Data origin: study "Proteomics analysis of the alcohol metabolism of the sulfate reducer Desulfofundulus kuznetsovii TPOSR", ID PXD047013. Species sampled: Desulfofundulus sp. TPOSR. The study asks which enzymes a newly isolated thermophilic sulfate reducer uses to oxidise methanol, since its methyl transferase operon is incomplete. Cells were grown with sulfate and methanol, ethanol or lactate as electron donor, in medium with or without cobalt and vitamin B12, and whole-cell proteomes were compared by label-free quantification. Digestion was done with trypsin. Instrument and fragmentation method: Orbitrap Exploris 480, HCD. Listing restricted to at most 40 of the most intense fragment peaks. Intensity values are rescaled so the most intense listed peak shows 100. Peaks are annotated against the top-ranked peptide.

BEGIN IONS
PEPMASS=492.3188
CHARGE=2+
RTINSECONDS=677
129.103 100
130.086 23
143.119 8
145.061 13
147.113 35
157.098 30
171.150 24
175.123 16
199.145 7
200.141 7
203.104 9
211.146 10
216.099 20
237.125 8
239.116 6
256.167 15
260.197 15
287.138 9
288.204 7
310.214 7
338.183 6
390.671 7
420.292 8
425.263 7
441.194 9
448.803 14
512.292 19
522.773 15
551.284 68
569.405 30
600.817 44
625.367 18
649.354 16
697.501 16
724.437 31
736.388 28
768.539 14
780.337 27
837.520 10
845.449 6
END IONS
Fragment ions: y_1-H2O = 129.103, y_1-NH3 = 130.086, b_2 = 145.061, y_1 = 147.113, b_3 = 216.099, y_2 = 260.197, b_4 = 287.138, int PIV = 310.214, y_8 2+ = 420.292, y_9 2+ = 448.803, b_6 = 512.292, y_5 = 569.405, b_7 = 625.367, y_6 = 697.501, b_8 = 724.437, y_7 = 768.539, b_9 = 837.520
Peptide call: SGAAKPIVLK [near certain]
Mods: none
Formula: C45H82N12O12
Mass error: +5.6 ppm
Explained intensity: 50%
Bonds covered: 9 of 9
Measured neutral mass: 982.623 Da